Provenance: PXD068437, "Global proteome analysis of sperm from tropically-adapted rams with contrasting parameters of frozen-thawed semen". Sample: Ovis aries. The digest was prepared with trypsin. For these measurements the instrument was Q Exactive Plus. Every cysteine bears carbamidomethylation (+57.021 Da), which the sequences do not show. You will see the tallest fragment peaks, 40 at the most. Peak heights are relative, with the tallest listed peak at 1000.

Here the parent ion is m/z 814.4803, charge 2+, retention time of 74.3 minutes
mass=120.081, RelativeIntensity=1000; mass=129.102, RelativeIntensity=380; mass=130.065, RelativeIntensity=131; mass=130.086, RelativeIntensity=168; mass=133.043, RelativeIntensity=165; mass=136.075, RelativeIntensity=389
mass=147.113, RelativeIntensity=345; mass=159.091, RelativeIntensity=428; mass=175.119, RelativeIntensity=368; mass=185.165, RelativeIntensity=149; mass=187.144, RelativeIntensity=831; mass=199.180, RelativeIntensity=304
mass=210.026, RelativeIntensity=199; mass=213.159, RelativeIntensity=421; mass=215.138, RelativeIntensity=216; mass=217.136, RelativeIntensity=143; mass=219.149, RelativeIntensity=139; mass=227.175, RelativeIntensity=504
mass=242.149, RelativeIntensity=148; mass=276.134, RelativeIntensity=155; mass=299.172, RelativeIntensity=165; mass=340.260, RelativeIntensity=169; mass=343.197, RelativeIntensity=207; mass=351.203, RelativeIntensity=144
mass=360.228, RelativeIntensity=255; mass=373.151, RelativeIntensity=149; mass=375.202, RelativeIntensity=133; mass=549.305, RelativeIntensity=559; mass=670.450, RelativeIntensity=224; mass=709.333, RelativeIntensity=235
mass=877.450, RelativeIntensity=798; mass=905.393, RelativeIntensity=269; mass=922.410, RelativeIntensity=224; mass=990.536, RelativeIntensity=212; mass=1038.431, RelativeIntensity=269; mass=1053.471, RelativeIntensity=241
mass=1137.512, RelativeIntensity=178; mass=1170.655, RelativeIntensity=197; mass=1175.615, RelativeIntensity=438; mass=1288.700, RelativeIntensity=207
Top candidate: ILLLGQIPNTNIYR - high, 90%
Molecular formula: C75H126N20O20; Calculated mass: 1626.9457 Da; Precursor mass error: +0.2 ppm; Bonds covered: 6 of 13; Observed mass: 1626.946 Da; Order taken from the database: G5-Q6, P8-Y13
Marked peaks:
mass=120.081, RelativeIntensity=1000, ann=?; mass=129.102, RelativeIntensity=380, ann=?; mass=130.065, RelativeIntensity=131, ann=?; mass=130.086, RelativeIntensity=168, ann=?; mass=133.043, RelativeIntensity=165, ann=?; mass=136.075, RelativeIntensity=389, ann=Y immonium
mass=147.113, RelativeIntensity=345, ann=?; mass=159.091, RelativeIntensity=428, ann=?; mass=175.119, RelativeIntensity=368, ann=y1; mass=185.165, RelativeIntensity=149, ann=?; mass=187.144, RelativeIntensity=831, ann=?; mass=199.180, RelativeIntensity=304, ann=a2
mass=210.026, RelativeIntensity=199, ann=?; mass=213.159, RelativeIntensity=421, ann=?; mass=215.138, RelativeIntensity=216, ann=?; mass=217.136, RelativeIntensity=143, ann=?; mass=219.149, RelativeIntensity=139, ann=?; mass=227.175, RelativeIntensity=504, ann=b2
mass=242.149, RelativeIntensity=148, ann=?; mass=276.134, RelativeIntensity=155, ann=?; mass=299.172, RelativeIntensity=165, ann=int(LGQ); mass=340.260, RelativeIntensity=169, ann=b3; mass=343.197, RelativeIntensity=207, ann=?; mass=351.203, RelativeIntensity=144, ann=?
mass=360.228, RelativeIntensity=255, ann=?; mass=373.151, RelativeIntensity=149, ann=?; mass=375.202, RelativeIntensity=133, ann=?; mass=549.305, RelativeIntensity=559, ann=?; mass=670.450, RelativeIntensity=224, ann=?; mass=709.333, RelativeIntensity=235, ann=?
mass=877.450, RelativeIntensity=798, ann=y7; mass=905.393, RelativeIntensity=269, ann=?; mass=922.410, RelativeIntensity=224, ann=?; mass=990.536, RelativeIntensity=212, ann=y8; mass=1038.431, RelativeIntensity=269, ann=?; mass=1053.471, RelativeIntensity=241, ann=?
mass=1137.512, RelativeIntensity=178, ann=?; mass=1170.655, RelativeIntensity=197, ann=?; mass=1175.615, RelativeIntensity=438, ann=y10; mass=1288.700, RelativeIntensity=207, ann=y11